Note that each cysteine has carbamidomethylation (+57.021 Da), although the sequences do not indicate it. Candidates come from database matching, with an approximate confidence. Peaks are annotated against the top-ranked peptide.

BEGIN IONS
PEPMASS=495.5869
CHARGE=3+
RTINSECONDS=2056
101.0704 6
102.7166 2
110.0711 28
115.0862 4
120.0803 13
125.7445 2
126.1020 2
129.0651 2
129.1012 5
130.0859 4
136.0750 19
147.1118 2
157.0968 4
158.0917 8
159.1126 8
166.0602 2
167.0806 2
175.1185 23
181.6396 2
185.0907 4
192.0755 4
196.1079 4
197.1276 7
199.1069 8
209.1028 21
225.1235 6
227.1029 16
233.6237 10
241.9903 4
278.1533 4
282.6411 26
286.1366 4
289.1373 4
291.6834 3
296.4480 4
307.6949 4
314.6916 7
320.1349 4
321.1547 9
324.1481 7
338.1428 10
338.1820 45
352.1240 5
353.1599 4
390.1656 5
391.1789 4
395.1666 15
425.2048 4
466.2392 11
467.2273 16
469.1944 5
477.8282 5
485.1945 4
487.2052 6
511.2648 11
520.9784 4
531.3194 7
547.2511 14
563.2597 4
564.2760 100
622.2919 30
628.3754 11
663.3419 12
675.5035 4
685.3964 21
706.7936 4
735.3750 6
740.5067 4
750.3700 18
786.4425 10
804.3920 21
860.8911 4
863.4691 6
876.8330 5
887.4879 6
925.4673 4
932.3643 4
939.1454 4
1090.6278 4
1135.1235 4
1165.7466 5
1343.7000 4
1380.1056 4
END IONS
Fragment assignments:
- 175.1185: y1
- 338.1820: y2
- 467.2273: y3
- 564.2760: y4
- 282.6411: y4 2+
- 663.3419: y5
- 750.3700: y6
- 863.4691: y7
- 209.1028: b2
- 338.1428: b3
- 395.1666: b4
- 622.2919: b6
- 735.3750: b7
- 158.0917: y1-NH3
- 321.1547: y2-NH3
- 547.2511: y4-NH3
- 320.1349: b3-H2O
- 804.3920: b8-H2O
- 129.1012: internal GV-CO
- 157.0968: internal GV
- 197.1276: internal VP
- 199.1069: internal PE-CO
- 227.1029: internal PE
- 286.1366: internal EGV
- 390.1656: internal PEY
- 101.0704: immonium Q
- 110.0711: immonium H
- 136.0750: immonium Y
Hits:
#1 AHEGVQLSVPEYR, probability 99%
Modified residues: none
Calculated mass: 1483.7419 Da
Observed mass: 1483.739 Da

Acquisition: Experimental condition: run type: standard. These are HCD spectra. Sample: chemically synthesised peptides.